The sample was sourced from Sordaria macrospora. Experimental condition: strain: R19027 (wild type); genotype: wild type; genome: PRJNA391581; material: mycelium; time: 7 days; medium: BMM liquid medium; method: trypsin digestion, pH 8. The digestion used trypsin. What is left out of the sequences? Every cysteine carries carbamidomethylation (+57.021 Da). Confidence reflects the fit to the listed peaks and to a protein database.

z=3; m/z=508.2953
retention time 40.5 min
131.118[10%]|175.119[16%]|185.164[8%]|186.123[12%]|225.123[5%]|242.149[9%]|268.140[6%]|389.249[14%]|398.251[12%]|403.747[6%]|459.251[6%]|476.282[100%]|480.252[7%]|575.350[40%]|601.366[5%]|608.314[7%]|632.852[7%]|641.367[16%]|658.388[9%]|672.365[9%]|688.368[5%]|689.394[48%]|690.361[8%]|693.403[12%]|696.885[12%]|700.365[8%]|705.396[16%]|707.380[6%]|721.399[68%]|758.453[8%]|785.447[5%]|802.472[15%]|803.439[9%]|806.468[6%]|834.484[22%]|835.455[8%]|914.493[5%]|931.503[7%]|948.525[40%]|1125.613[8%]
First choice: LQRPPELNVSTLR
ID confidence: 99%
Next best: -
Modified residues: none; Monoisotopic mass: 1521.8627 Da; Intensity explained: 80%; Bond coverage: 9 of 12; From protein: Ras guanine nucleotide exchange factor A (SMACR_02464, A0A8S8ZVK7); Residues: 364-376; Species: Sordaria macrospora; Precursor neutral mass: 1521.864 Da
Peak annotations: 175.119 = y1, 389.249 = y3, 476.282 = y4, 575.350 = y5, 689.394 = y6, 802.472 = y7, 641.367 = y11(2+), 705.396 = y12(2+), 242.149 = b2, 398.251 = b3, 721.399 = b6, 834.484 = b7, 948.525 = b8, 186.123 = y3-18(2+), 459.251 = y4-17, 672.365 = y6-17, 785.447 = y7-17, 914.493 = y8-17, 632.852 = y11-17(2+), 696.885 = y12-17(2+), 225.123 = b2-17, 693.403 = a6, 480.252 = RPPE internal